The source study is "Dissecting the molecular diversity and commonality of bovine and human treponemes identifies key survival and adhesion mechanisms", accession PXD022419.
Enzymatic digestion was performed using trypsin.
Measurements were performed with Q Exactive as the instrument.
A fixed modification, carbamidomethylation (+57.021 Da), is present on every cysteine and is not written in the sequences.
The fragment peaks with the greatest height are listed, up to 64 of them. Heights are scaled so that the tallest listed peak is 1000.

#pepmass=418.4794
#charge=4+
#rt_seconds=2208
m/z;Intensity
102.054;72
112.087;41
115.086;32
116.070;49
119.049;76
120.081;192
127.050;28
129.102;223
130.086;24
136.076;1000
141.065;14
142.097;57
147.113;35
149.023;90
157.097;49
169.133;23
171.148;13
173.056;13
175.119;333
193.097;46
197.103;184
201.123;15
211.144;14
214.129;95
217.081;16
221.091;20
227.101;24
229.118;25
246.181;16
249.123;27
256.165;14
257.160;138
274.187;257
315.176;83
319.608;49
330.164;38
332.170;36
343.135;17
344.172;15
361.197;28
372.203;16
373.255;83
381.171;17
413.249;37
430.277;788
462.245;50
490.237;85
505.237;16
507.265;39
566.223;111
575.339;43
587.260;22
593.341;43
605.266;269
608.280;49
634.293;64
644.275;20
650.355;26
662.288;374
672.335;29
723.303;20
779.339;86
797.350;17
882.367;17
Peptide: KKDNGEVEPVTDLVK (fairly high, 90%)
Chemical formula: C72H123N19O26; Precursor mass error: -0.1 ppm; Share of listed intensity explained: 8%; Precursor neutral mass: 1669.888 Da; Residues whose order the peaks leave open: D3-E6, V7-V10, T11-L13
Annotation: 102.05 is immonium E; 129.10 is b2²⁺; 130.09 is y1-NH3; 147.11 is y1; 246.18 is y2; 575.34 is y5; 672.34 is b6
Likely interfering peptide: GRFEDGYGVVR (3+), giving 175.12 is y1; 214.13 is b2; 274.19 is y2; 361.20 is b3; 373.26 is y3; 430.28 is y4; 490.24 is b4; 593.34 is y5; 605.27 is b5; 662.29 is b6; 882.37 is b8